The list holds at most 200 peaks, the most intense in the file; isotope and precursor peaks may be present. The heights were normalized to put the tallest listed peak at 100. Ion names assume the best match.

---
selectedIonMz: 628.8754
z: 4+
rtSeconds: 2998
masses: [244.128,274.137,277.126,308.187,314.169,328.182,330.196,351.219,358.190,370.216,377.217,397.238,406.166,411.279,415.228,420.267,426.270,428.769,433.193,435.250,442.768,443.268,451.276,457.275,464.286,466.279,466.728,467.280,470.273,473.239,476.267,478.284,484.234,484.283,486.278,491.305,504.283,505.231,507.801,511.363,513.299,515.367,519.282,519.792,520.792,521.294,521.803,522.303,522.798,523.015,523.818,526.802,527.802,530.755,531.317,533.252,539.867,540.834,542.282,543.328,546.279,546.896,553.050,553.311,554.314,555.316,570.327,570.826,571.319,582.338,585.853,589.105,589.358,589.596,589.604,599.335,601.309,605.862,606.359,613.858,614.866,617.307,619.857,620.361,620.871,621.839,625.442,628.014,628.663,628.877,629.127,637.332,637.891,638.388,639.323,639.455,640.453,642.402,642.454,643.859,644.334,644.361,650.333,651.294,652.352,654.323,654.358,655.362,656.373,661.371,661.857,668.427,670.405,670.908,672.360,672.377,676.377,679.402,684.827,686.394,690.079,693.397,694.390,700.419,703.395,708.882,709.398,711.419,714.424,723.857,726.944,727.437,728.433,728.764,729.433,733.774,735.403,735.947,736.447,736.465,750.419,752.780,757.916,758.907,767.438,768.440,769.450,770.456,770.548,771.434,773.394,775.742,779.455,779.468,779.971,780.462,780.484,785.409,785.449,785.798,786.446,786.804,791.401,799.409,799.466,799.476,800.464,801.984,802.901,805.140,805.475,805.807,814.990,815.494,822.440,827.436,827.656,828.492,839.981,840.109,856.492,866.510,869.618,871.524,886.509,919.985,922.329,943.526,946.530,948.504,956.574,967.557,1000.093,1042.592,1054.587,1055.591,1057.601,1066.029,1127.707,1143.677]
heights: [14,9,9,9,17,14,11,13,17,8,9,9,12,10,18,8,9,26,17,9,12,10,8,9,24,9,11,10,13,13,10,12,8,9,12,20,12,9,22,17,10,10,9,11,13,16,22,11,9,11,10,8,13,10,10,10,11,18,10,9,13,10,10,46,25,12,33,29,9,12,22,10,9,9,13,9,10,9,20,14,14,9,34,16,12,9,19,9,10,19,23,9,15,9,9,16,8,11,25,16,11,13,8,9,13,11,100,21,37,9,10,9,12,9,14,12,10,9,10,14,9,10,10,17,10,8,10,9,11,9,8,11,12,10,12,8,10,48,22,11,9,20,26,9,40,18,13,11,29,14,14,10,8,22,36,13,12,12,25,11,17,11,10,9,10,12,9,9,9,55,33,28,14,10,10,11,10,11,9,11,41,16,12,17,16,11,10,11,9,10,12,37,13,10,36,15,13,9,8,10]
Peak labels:
642.454 y6
770.548 y7
869.618 y8
1127.707 y10
637.891 y11++
735.947 y13++
779.468 y14++
814.990 y15++
871.524 y16++
1000.093 y18++
805.140 y23+++
244.128 b3
642.402 b7
771.434 b8
442.768 b9++
478.284 b10++
1042.592 b11
521.803 b11++
570.327 b12++
619.857 b13++
693.397 b14++
757.916 b15++
822.440 b16++
726.944 y13-H2O++
727.437 y13-NH3++
377.217 b8-H2O++
866.510 b9-H2O
628.877 parent++++
314.169 internal ELA
457.275 internal KAKE
473.239 internal PVFE
505.231 internal VFEE
443.268 b9++ 13C
522.303 b11++ 13C
570.826 b12++ 13C
620.361 b13++ 13C
629.127 parent++++ 13C
638.388 y11++ 13C
736.447 y13++ 13C
779.971 y14++ 13C
805.475 y23+++ 13C
805.807 y23+++ 13C2
815.494 y15++ 13C
Top candidate: VGSAKAKELASPVFEEVKKLVGIL
ID confidence: high
Molecular formula: C116H198N28O33
Calculated monoisotopic mass: 2511.4676 Da
Intensity explained: 28%
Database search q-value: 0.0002
From protein: Tryptophan--tRNA ligase, mitochondrial (Wars2, Q9CYK1)
Position in protein: 337-360

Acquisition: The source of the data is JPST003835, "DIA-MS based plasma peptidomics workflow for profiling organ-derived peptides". Organism of origin: Mus musculus. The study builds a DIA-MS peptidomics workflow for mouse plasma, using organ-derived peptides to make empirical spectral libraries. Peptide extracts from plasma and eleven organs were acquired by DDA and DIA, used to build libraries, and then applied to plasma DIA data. Recorded for this sample: material: kidney; extract: endogenous peptide extract. Keep in mind that nobody digested this sample with a protease before measuring it. Which instrument? timsTOF HT.